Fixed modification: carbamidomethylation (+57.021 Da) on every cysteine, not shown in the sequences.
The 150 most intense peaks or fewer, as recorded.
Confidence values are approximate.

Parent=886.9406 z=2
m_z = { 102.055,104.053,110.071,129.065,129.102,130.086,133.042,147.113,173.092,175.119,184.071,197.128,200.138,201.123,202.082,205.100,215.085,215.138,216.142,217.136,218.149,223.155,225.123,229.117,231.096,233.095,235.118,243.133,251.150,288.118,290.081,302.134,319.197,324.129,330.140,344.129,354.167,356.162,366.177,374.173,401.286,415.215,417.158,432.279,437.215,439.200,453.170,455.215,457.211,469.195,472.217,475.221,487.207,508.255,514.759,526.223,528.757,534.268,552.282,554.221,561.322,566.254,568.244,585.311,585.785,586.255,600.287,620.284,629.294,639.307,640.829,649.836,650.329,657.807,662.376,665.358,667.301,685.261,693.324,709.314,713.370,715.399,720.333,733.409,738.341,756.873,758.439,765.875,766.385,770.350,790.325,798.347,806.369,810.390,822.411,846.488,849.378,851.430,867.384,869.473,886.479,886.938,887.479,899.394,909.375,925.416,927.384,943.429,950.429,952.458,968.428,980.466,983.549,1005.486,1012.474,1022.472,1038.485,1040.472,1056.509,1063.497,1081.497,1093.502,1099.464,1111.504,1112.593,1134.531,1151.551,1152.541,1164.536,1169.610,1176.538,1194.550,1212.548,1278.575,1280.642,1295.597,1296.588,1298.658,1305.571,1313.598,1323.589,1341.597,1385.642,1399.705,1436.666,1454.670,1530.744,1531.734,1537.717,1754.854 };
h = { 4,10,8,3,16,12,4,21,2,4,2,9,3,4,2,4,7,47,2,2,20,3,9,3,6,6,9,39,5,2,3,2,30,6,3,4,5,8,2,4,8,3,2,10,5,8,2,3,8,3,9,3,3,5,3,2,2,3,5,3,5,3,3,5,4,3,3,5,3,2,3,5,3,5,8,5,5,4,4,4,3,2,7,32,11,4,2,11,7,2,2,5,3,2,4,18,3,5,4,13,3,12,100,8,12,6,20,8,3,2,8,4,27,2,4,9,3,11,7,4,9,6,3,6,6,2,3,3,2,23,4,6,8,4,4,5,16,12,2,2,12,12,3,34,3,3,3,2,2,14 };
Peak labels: 215.138 a2, 243.133 b2, 1399.705 y13, 733.409 y7, 319.197 y3, 983.549 y9, 1169.610 y11, 147.113 y1, 218.149 y2, 927.384 b8, 846.488 y8, 129.102 y1-H2O, 886.938 precursor++, 909.375 b8-H2O, 1298.658 y12, 1341.597 b12, 130.086 y1-NH3, 1323.589 b12-H2O, 1040.472 b9, 765.875 y14++, 104.053 imm. M, 432.279 y4, 225.123 b2-H2O, 110.071 imm. H, 457.211 b4-H2O, 899.394 a8, 662.376 y6, 356.162 b3-H2O, 1212.548 b11, 215.085 int. MT-H2O, 1112.593 y10, 1194.550 b11-H2O, 231.096 int. TE, 1093.502 b10-H2O, 1111.504 b10, 233.095 int. MT, 324.129 int. GEH, 585.311 y11++, 251.150 int. HI, 561.322 y5, 649.836 y12++, 437.215 int. GEHI, 102.055 a1, 374.173 b3, 1280.642 y12-H2O, 822.411 y15++, 201.123 y2-NH3, 1012.474 a9, 756.873 y14-H2O++, 205.100 int. MT-CO, 1530.744 y14, 200.138 y2-H2O, 475.221 b4, 1454.670 b13, 640.829 y12-H2O++, 1436.666 b13-H2O, 586.255 b5-H2O, 415.215 int. IATE, 223.155 int. HI-CO, 790.325 b7, 288.118 int. TEG, 173.092 int. AT, 216.142 a2 iso1, 1537.717 b14-H2O, 715.399 y7-H2O, 1313.598 a12, 1531.734 y14 iso1, 302.134 int. ATE, 417.158 int. TEGE, 453.170 int. EGEH
Matches:
* ELMTEGEHIATEITAK (prob. 0.99)
Modifications: none
Monoisotopic mass: 1771.8662 Da
Error: +0.2 ppm
Matched intensity: 58%
Bonds covered: 15 of 15
Residues whose order the peaks leave open: none

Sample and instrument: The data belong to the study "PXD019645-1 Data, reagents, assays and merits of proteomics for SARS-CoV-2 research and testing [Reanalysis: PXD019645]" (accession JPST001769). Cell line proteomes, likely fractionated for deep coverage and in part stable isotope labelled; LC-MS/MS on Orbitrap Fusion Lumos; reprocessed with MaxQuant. Proteolysis was carried out with trypsin. Mass spectrometer: Orbitrap Fusion Lumos.